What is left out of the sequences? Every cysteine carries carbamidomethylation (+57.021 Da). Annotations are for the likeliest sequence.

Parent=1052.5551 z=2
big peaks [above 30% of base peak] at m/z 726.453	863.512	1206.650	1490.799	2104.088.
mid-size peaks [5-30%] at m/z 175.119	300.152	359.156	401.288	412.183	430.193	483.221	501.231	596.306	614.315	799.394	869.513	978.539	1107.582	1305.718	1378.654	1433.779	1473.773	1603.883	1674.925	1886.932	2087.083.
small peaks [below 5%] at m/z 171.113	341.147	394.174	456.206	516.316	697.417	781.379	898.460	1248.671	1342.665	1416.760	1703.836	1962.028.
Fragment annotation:
m/z 175.119: y1 +R
m/z 401.288: y3 +LL
m/z 516.316: y4 +D
m/z 726.453: y6 +PL
m/z 863.512: y7 +H
m/z 978.539: y8 +D
m/z 1107.582: y9 +E
m/z 1206.650: y10 +V
m/z 1305.718: y11 +V
m/z 1433.779: y12 +Q
m/z 1490.799: y13 +G
m/z 1603.883: y14 +I
m/z 1674.925: y15 +A
m/z 1962.028: y18 +GTE
m/z 430.193: b5
m/z 501.231: b6 +A
m/z 614.315: b7 +I
m/z 799.394: b9 +GQ
m/z 898.460: b10 +V
m/z 1378.654: b14
m/z 1703.836: b17 +PLD
m/z 1416.760: y12-NH3
m/z 1473.773: y13-NH3
m/z 412.183: b5-H2O
m/z 483.221: b6-H2O
m/z 596.306: b7-H2O
m/z 781.379: b9-H2O
m/z 171.113: internal IG
m/z 359.156: internal AGTE
Leading candidate: AAGTEAIGQVVEDHPLDLLR 99%
Elemental formula: C91H150N26O31 | Precursor mass error: -0.2 ppm | From protein: Indole-3-glycerol phosphate synthase (SRIMR7_08615, A0ABY3YXV2) | Protein's organism: Streptomyces rimosus | Neutral mass: 2103.096 Da | Stretches of unproven order: G3-E5, P15-L16

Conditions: Material from Streptomyces rimosus subsp. rimosus was analysed. Recorded for this sample: material: cells. Protein cleavage by trypsin. Mass spectrometer: Q Exactive HF. Processing: isotope clusters collapsed and converted to charge 1; other peaks left as measured.